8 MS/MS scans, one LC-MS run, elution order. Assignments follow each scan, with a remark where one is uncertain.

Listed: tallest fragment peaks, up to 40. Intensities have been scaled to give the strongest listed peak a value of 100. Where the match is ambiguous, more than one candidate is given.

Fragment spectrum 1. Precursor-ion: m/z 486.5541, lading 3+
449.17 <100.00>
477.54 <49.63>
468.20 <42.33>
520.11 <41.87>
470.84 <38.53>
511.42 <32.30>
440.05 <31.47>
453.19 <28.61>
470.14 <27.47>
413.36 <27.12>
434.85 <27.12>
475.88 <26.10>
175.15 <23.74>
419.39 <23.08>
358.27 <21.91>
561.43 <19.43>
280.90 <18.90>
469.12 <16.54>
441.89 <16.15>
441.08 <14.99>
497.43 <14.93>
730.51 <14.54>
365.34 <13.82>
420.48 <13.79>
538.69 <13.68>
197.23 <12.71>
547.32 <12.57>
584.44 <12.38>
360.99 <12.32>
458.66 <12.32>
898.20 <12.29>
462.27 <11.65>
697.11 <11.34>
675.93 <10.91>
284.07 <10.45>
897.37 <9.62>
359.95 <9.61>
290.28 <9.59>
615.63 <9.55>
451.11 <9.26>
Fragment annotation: no assignments
Ranked matches: no reliable match

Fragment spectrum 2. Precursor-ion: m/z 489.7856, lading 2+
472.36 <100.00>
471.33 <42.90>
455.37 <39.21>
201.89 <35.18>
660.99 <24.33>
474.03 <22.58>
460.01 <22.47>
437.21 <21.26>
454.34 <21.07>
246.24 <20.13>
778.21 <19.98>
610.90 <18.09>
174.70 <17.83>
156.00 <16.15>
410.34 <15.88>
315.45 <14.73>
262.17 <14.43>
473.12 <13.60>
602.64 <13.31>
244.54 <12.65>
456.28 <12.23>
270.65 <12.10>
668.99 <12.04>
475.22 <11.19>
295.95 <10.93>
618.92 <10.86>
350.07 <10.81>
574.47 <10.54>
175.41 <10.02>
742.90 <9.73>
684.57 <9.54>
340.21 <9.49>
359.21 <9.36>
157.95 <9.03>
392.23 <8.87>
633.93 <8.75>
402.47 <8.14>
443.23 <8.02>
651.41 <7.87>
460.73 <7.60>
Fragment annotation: no assignments
Ranked matches: no peptide assigned

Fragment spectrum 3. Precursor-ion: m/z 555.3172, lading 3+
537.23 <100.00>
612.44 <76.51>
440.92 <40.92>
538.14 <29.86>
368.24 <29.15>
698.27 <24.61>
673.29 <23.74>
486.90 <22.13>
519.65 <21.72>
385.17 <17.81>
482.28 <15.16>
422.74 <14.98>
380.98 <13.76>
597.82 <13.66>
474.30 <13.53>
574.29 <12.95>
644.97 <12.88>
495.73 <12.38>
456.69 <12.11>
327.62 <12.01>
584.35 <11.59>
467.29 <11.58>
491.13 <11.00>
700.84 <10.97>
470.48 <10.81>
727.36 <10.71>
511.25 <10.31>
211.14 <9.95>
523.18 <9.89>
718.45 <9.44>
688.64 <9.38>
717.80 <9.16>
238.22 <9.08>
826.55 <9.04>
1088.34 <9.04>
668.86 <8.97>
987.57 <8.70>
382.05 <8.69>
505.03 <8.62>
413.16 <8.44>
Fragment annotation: 612.44 is y10 2+ | 668.86 is y11 2+ | 718.45 is y12 2+ | 482.28 is b9 2+ | 211.14 is b2-H2O
Ranked matches:
#1 LDVLPIPTNRPC[Carbamidomethyl]IR, probability 55%

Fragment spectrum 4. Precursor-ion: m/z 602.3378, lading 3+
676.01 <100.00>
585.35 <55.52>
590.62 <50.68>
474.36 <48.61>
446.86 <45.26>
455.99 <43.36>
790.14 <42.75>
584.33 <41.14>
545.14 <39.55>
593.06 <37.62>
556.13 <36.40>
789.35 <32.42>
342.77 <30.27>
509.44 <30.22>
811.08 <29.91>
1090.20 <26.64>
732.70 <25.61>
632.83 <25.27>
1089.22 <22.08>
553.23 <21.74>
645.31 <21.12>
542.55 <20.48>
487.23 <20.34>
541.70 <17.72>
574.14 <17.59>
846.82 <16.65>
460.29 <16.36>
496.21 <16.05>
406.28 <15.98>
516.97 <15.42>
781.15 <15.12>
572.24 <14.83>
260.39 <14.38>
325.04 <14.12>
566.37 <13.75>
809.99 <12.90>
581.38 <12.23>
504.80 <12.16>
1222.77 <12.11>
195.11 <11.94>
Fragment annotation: no assignments
Ranked matches: no peptide assigned

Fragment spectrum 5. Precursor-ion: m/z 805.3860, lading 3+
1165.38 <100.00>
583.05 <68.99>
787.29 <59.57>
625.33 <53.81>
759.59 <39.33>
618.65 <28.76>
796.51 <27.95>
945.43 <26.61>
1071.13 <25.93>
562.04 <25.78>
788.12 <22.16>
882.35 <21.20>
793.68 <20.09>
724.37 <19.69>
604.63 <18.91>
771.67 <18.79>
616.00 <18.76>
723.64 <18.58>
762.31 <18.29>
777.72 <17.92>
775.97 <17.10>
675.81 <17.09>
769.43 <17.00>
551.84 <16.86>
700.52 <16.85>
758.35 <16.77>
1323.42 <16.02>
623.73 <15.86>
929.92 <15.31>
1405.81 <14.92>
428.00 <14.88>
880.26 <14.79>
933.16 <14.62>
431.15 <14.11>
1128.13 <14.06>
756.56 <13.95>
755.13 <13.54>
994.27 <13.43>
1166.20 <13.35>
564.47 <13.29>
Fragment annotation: 882.35 is y7 | 1165.38 is y10 | 583.05 is y10 2+ | 618.65 is y11 2+ | 675.81 is y12 2+ | 880.26 is b8 | 625.33 is b12 2+ | 1166.20 is y10 M+1
Ranked matches:
#1 SKFFSPDALANAPEGFEC[Carbamidomethyl]LDAK, probability 60%

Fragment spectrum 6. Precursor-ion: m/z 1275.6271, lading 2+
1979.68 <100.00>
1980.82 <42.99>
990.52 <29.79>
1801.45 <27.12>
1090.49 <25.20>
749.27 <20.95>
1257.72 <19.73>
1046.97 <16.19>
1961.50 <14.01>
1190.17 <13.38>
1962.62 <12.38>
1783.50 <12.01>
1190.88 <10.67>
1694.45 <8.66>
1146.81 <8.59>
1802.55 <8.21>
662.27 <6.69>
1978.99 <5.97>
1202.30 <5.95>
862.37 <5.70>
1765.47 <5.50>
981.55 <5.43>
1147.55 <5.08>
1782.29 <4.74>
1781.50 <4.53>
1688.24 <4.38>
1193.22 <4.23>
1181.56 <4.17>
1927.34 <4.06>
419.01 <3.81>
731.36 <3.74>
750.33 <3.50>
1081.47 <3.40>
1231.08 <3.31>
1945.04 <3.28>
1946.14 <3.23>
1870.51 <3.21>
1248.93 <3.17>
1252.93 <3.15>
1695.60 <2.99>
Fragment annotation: 662.27 is y6 | 1090.49 is y10 | 1193.22 is y21-H2O 2+
Ranked matches:
#1 FLARRELC[Carbamidomethyl]DAVEQAQTGQC[Carbamidomethyl]AAR, probability 60%

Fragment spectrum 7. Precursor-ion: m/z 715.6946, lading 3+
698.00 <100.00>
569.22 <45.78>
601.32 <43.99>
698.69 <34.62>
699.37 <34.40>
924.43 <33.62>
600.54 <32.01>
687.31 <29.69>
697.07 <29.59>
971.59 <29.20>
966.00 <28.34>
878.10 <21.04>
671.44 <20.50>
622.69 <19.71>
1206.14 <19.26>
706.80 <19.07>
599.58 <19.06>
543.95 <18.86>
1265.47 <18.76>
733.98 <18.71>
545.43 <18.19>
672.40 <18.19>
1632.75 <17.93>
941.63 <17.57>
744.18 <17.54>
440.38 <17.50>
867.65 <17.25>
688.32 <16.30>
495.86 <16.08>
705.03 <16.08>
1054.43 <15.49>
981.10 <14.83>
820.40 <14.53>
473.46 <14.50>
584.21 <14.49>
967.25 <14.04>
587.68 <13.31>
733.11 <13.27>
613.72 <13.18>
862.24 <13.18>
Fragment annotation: no assignments
Ranked matches: no confident match

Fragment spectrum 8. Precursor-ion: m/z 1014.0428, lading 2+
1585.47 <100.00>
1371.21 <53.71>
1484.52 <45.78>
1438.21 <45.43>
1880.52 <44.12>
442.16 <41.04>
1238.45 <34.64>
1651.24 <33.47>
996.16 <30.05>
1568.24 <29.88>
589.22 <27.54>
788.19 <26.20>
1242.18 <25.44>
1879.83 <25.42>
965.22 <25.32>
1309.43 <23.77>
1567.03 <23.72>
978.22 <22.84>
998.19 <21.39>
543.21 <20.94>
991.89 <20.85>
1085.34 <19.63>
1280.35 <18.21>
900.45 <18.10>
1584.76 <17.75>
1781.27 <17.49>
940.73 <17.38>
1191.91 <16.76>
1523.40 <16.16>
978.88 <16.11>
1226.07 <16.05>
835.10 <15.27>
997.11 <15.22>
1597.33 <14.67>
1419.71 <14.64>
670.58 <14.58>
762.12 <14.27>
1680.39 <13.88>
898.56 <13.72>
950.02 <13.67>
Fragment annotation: no assignments
Ranked matches: not identified

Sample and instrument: Species of origin: Akkermansia muciniphila ATCC BAA-835. The study asks whether Akkermansia muciniphila can grow on human milk and degrade human milk oligosaccharides using its mucin-degrading enzymes. Label-free proteomics compared cells grown in basal medium with purified mucin (15 h) against cells grown with 10% human milk (48 h), with 4 biological replicates each and each gel lane cut into three slices. Cell pellets lysed in SDS/DTT buffer by sonication; 40 µg protein run on a Bis-Tris gel, each lane cut into 3 slices, in-gel trypsin digestion; nLC-MS/MS on LTQ-Orbitrap XL, MaxQuant label-free quantification. Sample details: strain: Muc T (ATCC BAA-835); material: cells; genotype: wild type; medium: basal medium with 0.5% purified mucin; time: 15 h. Protease for the digest: trypsin. Fragmentation = CID. MS2 resolution: low (0.5 m/z tolerance).